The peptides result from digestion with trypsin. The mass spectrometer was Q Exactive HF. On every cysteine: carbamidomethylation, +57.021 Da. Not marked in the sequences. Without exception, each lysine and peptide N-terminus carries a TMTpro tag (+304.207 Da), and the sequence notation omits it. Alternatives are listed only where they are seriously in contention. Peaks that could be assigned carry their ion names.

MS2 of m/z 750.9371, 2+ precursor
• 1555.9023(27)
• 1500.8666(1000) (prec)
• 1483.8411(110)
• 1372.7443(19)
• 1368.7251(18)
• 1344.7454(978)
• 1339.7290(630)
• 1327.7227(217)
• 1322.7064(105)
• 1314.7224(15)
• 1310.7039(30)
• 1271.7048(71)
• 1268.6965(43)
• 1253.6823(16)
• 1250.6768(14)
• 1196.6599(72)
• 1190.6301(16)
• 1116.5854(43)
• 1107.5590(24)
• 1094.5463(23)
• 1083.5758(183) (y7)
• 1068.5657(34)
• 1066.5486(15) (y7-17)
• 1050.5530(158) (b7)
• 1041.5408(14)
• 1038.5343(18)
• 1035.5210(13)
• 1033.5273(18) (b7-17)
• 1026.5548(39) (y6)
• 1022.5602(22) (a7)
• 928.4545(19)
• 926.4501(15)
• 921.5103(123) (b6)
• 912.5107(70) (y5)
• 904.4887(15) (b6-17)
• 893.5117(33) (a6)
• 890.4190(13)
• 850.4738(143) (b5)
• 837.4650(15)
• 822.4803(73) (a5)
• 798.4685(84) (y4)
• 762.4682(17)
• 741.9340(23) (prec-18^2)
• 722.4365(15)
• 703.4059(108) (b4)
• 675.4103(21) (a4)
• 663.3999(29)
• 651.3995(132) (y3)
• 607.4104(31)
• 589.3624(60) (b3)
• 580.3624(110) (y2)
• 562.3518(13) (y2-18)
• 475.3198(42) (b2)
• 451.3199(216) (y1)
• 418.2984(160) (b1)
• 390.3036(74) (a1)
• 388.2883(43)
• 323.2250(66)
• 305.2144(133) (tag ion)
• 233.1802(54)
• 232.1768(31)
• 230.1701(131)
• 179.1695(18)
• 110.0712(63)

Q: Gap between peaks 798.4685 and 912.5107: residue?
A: Gap of 114.0422 observed, consistent with residue mass 114.0429 for asparagine (N).

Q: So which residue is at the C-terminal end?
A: K, that is, lysine.

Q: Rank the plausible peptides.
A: LGNNFAEK
ID confidence: very high